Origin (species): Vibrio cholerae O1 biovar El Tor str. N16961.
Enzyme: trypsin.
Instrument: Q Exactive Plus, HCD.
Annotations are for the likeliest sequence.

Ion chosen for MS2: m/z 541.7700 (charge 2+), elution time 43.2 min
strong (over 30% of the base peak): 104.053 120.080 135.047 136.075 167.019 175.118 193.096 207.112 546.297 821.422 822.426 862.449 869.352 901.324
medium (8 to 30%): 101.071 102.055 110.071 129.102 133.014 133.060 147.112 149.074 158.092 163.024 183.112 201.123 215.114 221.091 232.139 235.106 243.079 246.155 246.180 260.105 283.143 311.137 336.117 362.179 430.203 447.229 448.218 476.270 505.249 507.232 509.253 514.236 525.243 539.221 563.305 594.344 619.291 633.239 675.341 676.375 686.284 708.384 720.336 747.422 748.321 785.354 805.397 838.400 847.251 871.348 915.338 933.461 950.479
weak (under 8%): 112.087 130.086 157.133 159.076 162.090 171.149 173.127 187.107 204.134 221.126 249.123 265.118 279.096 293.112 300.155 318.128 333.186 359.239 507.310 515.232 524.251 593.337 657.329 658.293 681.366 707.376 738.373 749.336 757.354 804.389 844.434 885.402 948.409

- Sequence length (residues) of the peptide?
  A total of 10 residues.

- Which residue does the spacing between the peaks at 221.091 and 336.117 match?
  The gap is 115.026, which matches aspartate (D), residue mass 115.027.

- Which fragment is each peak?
  imm. E = 102.055 | y(1)-H2O = 129.102 | y(1)-NH3 = 130.086 | imm. Y = 136.075 | y(1) = 147.112 | a(2) = 193.096 | b(2) = 221.091 | y(2) = 246.180 | int DAL = 300.155 | int STE = 318.128 | b(3) = 336.117 | y(4) = 476.270 | y(5) = 563.305 | y(7) = 747.422 | y(8)-H2O = 844.434 | y(8) = 862.449

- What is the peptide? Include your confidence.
  GYDALSTEVK (prob. 0.99)

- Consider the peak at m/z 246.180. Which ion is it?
  For m/z 246.180, the assignment is y(2): the last 2 residues (VK), charge 1+.

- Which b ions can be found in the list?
  b2 and b3.

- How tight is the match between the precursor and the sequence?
  The error is -3.4 ppm, given a calculated m/z of 541.7719.